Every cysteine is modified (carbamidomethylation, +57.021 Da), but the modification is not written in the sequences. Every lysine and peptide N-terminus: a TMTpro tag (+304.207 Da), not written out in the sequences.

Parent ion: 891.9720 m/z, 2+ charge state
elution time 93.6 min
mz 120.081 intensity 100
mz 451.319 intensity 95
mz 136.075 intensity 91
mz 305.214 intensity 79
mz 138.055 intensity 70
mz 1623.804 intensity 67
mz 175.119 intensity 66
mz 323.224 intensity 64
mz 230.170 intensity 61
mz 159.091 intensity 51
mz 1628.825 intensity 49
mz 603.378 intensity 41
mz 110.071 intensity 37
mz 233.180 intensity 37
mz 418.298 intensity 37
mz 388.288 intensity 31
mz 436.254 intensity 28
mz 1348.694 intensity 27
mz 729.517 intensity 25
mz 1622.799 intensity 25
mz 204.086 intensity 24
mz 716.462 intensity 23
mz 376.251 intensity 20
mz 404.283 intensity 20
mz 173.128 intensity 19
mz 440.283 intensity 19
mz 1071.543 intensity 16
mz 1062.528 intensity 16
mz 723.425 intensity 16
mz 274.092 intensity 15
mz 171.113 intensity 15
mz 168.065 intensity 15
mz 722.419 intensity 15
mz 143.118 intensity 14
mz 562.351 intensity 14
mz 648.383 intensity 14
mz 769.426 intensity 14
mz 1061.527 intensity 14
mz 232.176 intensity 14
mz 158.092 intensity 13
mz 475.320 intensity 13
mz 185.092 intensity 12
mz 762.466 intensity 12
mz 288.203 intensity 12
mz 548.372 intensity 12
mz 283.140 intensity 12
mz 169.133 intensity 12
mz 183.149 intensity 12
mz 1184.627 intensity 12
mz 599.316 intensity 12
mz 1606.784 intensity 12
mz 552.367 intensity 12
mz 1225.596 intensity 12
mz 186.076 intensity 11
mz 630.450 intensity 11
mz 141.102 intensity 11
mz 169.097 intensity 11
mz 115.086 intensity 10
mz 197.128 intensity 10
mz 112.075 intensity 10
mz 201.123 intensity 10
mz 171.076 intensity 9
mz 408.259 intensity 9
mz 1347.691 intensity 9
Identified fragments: y1 (175.119), y2 (288.203), y6 (722.419), y9 (1071.543), y10 (1184.627), y11 (1347.691), b1 (436.254), b2 (599.316), b4 (769.426), b6 (1061.527), y1-17 (158.092), a1 (408.259), Imm-Y (136.075), whole tag (305.214), b6 isotope (1062.528)
Possible sequences:
1. MYLGYEYVTAIR: 0.99
Mods: only the fixed ones
Elemental formula: C77[13C]7H128N16[15N]2O22S
Monoisotopic mass: 1781.9347 Da
Share of listed intensity explained: 24%
Cleavages seen: 7 of 11
Source protein: Serotransferrin (TF, P02787)
Measured neutral mass: 1781.929 Da
Stretches of unproven order: Y5-E6, Y7-A10

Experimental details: The biological material was derived from Homo sapiens. The digesting enzyme was trypsin. Which instrument and fragmentation? Orbitrap Exploris 480 and HCD.